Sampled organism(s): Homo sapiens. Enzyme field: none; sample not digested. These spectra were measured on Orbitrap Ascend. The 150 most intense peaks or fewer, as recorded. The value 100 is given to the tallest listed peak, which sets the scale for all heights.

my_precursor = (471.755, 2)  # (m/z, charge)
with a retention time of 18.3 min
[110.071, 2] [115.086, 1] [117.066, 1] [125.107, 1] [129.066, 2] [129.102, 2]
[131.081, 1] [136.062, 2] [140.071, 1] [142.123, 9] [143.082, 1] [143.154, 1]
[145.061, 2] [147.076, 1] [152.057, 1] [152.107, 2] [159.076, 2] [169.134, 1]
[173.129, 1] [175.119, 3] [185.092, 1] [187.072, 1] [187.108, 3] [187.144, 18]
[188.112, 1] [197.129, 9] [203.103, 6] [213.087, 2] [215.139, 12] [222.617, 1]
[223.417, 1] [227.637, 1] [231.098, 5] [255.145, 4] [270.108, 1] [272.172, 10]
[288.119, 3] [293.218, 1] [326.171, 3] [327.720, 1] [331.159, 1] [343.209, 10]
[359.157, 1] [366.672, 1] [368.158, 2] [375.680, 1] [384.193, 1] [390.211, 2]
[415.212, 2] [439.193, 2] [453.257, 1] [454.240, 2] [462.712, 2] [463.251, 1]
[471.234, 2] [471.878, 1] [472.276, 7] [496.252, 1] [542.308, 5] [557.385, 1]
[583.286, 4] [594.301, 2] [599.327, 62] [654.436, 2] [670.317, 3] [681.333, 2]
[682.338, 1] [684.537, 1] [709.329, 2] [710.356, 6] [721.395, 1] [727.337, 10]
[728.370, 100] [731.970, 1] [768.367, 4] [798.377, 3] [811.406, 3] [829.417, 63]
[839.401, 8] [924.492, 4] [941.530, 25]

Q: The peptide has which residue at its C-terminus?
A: Arginine, symbol R.

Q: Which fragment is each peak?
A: 129.066 -> internal-GA, 159.076 -> internal-EG-CO, 175.119 -> y1, 187.072 -> internal-EG, 187.144 -> a2, 197.129 -> b2-H2O, 203.103 -> internal-TE-CO, 213.087 -> internal-TE-H2O, 215.139 -> b2, 231.098 -> internal-TE, 255.145 -> y2-NH3, 270.108 -> internal-TEG-H2O, 272.172 -> y2, 288.119 -> internal-TEG, 326.171 -> b3-H2O, 343.209 -> y3, 359.157 -> internal-TEGA, 415.212 -> y8(2+), 453.257 -> y4-H2O, 454.240 -> y4-NH3, 542.308 -> y5, 599.327 -> y6, 710.356 -> y7-H2O, 728.370 -> y7, 811.406 -> y8-H2O, 829.417 -> y8

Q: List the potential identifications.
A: ITEGAQAPR 99%